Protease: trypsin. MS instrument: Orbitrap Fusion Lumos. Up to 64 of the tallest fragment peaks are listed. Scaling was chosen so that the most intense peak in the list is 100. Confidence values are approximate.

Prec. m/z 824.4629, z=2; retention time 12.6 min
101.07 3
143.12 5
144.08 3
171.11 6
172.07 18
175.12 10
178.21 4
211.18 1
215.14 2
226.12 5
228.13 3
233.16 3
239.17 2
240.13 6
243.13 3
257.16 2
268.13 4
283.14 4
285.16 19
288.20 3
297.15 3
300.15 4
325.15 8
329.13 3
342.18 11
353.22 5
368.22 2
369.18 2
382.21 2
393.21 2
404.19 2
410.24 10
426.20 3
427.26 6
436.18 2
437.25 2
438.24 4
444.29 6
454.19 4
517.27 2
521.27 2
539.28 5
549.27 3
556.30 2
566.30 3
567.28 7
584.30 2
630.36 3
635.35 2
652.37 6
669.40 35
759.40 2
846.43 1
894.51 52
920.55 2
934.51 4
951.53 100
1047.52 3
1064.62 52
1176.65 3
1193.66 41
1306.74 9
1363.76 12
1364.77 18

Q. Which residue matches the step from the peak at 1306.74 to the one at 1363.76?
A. The residue mass of glycine (G) is 57.02, which matches the gap of 57.02.

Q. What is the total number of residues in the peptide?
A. 16 residues in total.

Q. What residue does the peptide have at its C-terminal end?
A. Arginine [R].

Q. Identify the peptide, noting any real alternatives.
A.
1. NGLGLELGPQPQGVLR - firm, 99%

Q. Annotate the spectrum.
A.
101.07,imm(Q)
143.12,internal GL-CO
144.08,a2
171.11,internal GL
172.07,b2
175.12,y1
215.14,internal LE-CO
226.12,internal PQ
228.13,internal GLG
243.13,internal LE
257.16,a3
268.13,b3-NH3
283.14,internal GPQ
285.16,b3
288.20,y2
300.15,internal GLE
325.15,b4-NH3
342.18,b4
382.21,internal PQGV
427.26,y4-NH3
437.25,b5-H2O
438.24,b5-NH3
444.29,y4
566.30,b6-H2O
567.28,b6-NH3
584.30,b6
652.37,y6-NH3
669.40,y6
894.51,y8
934.51,y9-NH3
951.53,y9
1064.62,y10
1193.66,y11
1306.74,y12
1363.76,y13
1364.77,y13 M+1

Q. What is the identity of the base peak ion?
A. For m/z 951.53, the assignment is y9: the last 9 residues (GPQPQGVLR), charge 1+.

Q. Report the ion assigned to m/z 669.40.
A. The peak at m/z 669.40 is y6: the last 6 residues (PQGVLR), charge 1+.

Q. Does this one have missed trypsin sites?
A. It has none.